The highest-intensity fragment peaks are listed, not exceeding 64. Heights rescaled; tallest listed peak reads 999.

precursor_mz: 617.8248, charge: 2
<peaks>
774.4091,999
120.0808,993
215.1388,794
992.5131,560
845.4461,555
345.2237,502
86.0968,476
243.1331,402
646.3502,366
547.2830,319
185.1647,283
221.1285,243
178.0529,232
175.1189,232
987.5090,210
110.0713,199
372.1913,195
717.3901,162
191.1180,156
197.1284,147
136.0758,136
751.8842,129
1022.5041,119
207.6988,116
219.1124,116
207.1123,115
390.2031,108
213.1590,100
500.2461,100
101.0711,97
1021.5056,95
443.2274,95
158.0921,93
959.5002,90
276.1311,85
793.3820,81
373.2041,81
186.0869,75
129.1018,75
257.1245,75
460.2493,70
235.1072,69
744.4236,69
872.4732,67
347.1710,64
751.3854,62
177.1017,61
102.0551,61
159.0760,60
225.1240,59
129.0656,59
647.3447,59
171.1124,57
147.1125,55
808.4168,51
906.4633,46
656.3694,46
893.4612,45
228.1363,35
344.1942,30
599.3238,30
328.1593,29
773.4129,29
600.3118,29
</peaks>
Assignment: EIFAGAVSDGLR (0.99)
Modifications: none | Formula: C54H87N15O18 | Calculated monoisotopic mass: 1233.6354 Da | Mass error: -0.2 ppm | Matched intensity: 68% | Bond coverage: 9 of 11 | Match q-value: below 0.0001 | Protein: Uncharacterized protein (RAM_41610, A0A9R0P5S0) | Location: 14-25
Peaks accounted for: 774.4091: y8, 120.0808: imm F, 215.1388: a2, 992.5131: y10, 845.4461: y9, 345.2237: y3, 86.0968: imm L/I, 243.1331: b2, 646.3502: y6, 547.2830: y5, 175.1189: y1, 372.1913: b3-18, 717.3901: y7, 191.1180: internal-FA-28, 219.1124: internal-FA, 390.2031: b3, 500.2461: b5-18, 101.0711: internal-AG-28, 443.2274: b4-18, 158.0921: y1-17, 460.2493: y4, 347.1710: internal-FAGA, 102.0551: a1, 225.1240: b2-18, 129.0656: internal-AG, 171.1124: internal-AV

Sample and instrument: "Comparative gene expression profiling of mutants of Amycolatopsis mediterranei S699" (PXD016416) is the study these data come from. The analysed material came from Amycolatopsis mediterranei S699. Conditions of this sample: material: cells. Protein digestion was performed with trypsin. Spectra from Q Exactive.